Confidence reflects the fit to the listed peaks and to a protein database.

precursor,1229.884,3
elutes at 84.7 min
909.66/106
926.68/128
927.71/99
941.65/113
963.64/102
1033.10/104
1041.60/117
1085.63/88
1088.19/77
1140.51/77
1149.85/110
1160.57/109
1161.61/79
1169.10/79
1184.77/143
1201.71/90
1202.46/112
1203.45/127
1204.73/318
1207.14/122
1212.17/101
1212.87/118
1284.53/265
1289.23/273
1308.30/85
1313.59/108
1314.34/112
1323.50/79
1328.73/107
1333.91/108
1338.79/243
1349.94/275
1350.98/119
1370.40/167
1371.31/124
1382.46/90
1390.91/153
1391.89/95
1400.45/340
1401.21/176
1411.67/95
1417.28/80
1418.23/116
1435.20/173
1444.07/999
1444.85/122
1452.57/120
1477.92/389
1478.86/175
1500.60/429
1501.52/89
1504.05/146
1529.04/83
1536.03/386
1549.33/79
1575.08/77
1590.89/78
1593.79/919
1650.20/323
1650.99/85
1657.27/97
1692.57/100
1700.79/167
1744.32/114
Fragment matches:
926.68	y_8
1041.60	y_9 +D
1204.73	y_10 +Y
1390.91	y_11 +W
1477.92	y_12 +S
1590.89	y_13 +I
1169.10	y_20++
1284.53	y_22++ +VM
1349.94	y_23++ +M
1400.45	y_24++ +T
1444.07	y_25++ +S
1500.60	y_26++ +L
1536.03	y_27++ +A
1650.20	y_29++ +ID
1149.85	b_22++
1333.91	b_13-H2O
909.66	y_8-NH3 or y_15++
1391.89	y_11 M+1
1478.86	y_12 M+1
Best hit: NSSTIDALSTMVMEGSM(+15.99)VKVISWYDNESGYSNR (confidence 0.65) or NSSTIDALSTMVM(+15.99)EGSMVKVISWYDNESGYSNR (confidence 0.30) or NSSTIDALSTM(+15.99)VMEGSMVKVISWYDNESGYSNR (confidence 0.05)
Taxon: Bacillus subtilis

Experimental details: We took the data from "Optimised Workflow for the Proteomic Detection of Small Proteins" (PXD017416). The sample was sourced from Bacillus subtilis subsp. subtilis str. 168. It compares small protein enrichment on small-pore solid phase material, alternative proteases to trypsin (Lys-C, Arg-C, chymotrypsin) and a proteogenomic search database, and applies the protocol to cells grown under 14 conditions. Recorded for this sample: strain: 168 trp+; material: cells (intracellular proteins); extract: Arg-C digest; method: LTQ Orbitrap Elite, CID. The digest was prepared with trypsin. Fragment ions were generated by CID. Fragment m/z values are accurate only to about 0.5.